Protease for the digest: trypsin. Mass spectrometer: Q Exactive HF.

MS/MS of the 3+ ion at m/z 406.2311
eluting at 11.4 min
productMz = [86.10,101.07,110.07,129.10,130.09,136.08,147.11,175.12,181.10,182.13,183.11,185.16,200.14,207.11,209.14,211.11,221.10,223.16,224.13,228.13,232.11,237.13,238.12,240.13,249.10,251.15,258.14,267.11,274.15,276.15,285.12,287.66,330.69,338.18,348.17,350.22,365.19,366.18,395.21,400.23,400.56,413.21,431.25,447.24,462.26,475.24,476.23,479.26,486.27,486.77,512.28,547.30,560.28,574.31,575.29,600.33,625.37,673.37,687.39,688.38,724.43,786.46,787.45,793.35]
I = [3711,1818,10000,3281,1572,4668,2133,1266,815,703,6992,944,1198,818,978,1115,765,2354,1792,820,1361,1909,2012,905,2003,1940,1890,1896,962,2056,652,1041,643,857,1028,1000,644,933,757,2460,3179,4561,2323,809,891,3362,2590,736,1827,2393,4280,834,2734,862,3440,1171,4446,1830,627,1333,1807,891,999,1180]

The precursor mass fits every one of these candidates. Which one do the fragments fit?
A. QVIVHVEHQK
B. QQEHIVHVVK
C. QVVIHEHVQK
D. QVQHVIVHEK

Answer: D, QVQHVIVHEK. The counts of b and y ions that match are 2 for A, 1 for B, 2 for C and 9 for D.

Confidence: secure, 99%
Ion assignments: y1 +K at 147.11; y2 +E at 276.15; y3 +H at 413.21; y3++ at 207.11; y4 +V at 512.28; y5 +I at 625.37; y6 +V at 724.43; y7++ +H at 431.25; b2 +QV at 228.13; y1-H2O at 129.10; y1-NH3 at 130.09; y2-H2O at 258.14; y3-H2O at 395.21; y8-H2O++ at 486.27; y8-NH3++ at 486.77; b2-NH3 at 211.11; b3-H2O at 338.18; b4-H2O at 475.24; b4-NH3 at 476.23; b4-H2O++ at 238.12; b5-H2O at 574.31; b5-NH3 at 575.29; b5-H2O++ at 287.66; b6-H2O at 687.39; b6-NH3 at 688.38; b7-H2O at 786.46; b7-NH3 at 787.45; b8-H2O++ at 462.26; a1 at 101.07; a2 at 200.14; parent-H2O+++ at 400.23; parent-NH3+++ at 400.56; HV-CO internal at 209.14; HV internal at 237.13; HE-H2O internal at 249.10; HE internal at 267.11; VHE-H2O internal at 348.17; HVI internal at 350.22; VQH internal at 365.19; VHE internal at 366.18; IVHE internal at 479.26; L/I immonium at 86.10; H immonium at 110.07